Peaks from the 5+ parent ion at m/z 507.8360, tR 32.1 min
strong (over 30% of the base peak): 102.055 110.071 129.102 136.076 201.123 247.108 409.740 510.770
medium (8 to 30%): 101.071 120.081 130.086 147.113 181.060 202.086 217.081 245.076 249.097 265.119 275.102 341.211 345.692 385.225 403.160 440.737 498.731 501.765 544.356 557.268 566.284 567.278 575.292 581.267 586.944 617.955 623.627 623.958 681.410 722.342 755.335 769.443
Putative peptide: EYQDLQHLDN[Deamidated]EESDHHQLRK (prob. 45%); or EYQDLQ[Deamidated]HLDNEESDHHQLRK (prob. 35%); or EYQ[Deamidated]DLQHLDNEESDHHQLRK (prob. 5%)
Too few site-determining ions to place the modification firmly.
Protein match: Asialoglycoprotein receptor 1 (ASGR1, P07306)
Residues: 4-23
Neutral mass: 2534.144 Da
Peak assignments (top candidate): {"101.071": "imm Q", "102.055": "a1", "110.071": "imm H", "129.102": "y1-H2O", "130.086": "y1-NH3", "136.076": "imm Y", "147.113": "y1", "217.081": "int(ES)", "245.076": "int(N[Deamidated]E)", "265.119": "a2", "275.102": "b2-H2O", "341.211": "y5++", "403.160": "b3-H2O", "409.740": "y6++", "501.765": "y8-H2O++", "510.770": "y8++", "544.356": "y4", "566.284": "y9-H2O++", "575.292": "y9++", "586.944": "y14+++", "681.410": "y5"}

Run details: The sample was prepared from Homo sapiens. Experimental condition: method: Q Exactive, LC-MS/MS. Proteins were cut into peptides with trypsin. Fragmentation by HCD.